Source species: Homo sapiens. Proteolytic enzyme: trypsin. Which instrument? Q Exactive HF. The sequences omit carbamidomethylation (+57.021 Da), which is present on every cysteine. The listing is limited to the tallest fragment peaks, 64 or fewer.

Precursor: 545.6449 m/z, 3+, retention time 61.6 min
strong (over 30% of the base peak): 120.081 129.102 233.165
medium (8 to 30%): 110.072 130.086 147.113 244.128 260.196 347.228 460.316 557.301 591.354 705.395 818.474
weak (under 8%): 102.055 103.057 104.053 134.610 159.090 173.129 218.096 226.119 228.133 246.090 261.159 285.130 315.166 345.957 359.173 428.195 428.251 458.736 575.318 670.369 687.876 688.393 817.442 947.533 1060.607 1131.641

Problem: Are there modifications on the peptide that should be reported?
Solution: No, none to report.

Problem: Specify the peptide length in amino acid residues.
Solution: Number of residues: 14.

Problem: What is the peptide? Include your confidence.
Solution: {"FLDKALELNMLSLK": "99%"}

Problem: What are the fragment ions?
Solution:
y1+ +K	147.113
y2+ +L	260.196
y3+ +S	347.228
y4+ +L	460.316
y5+ +M	591.354
y6+ +N	705.395
y7+ +L	818.474
y8+ +E	947.533
y9+ +L	1060.607
y10+ +A	1131.641
y12++ +DK	687.876
b2+ +FL	261.159
b5+ +DKA	575.318
b6+ +L	688.393
b7+ +E	817.442
y1-H2O+	129.102
y1-NH3+	130.086
b4-NH3++	244.128
b5-H2O+	557.301
a2+	233.165
internal NM-CO	218.096
internal LN	228.133
internal NM	246.090
internal DKA	315.166
internal LNM	359.173
internal LDKA	428.251
imm E	102.055
imm M	104.053
imm F	120.081